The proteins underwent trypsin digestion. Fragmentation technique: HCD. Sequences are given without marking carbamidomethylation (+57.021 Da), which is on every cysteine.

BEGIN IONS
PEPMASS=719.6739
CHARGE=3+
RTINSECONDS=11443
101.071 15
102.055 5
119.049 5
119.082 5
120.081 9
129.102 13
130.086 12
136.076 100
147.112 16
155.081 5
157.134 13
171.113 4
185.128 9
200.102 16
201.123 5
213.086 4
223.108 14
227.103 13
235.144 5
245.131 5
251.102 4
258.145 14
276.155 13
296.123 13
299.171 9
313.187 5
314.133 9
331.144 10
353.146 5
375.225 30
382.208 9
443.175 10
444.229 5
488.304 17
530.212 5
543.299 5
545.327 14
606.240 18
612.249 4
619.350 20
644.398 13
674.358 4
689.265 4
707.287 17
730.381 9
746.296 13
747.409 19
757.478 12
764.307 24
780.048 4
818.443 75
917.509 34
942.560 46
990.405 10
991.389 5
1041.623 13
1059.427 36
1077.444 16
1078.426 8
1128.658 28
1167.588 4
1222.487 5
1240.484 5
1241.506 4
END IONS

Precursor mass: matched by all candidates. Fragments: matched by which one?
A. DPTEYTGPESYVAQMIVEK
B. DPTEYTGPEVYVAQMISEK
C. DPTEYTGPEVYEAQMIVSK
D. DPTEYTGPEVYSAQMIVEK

The answer is A, DPTEYTGPESYVAQMIVEK.

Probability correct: 98%
Interpreted peaks:
y1+: 147.112
y2+: 276.155
y3+: 375.225
y4+: 488.304
y5+: 619.350
y6+: 747.409
y7+: 818.443
y8+: 917.509
y10+: 1167.588
b2+: 213.086
b3+: 314.133
b4+: 443.175
b5+: 606.240
b6+: 707.287
b7+: 764.307
b9+: 990.405
b10+: 1077.444
b11+: 1240.484
y1-H2O+: 129.102
y1-NH3+: 130.086
y2-H2O+: 258.145
y6-NH3+: 730.381
b3-H2O+: 296.123
b6-H2O+: 689.265
b7-H2O+: 746.296
b10-H2O+: 1059.427
b11-H2O+: 1222.487
int. GP: 155.081
int. VA: 171.113
int. AQ: 200.102
int. SY-CO: 223.108
int. PE: 227.103
int. MI: 245.131
int. SY: 251.102
int. VAQ: 299.171
int. AQM: 331.144
int. AQMI: 444.229
Imm-Q: 101.071
Imm-E: 102.055
Imm-Y: 136.076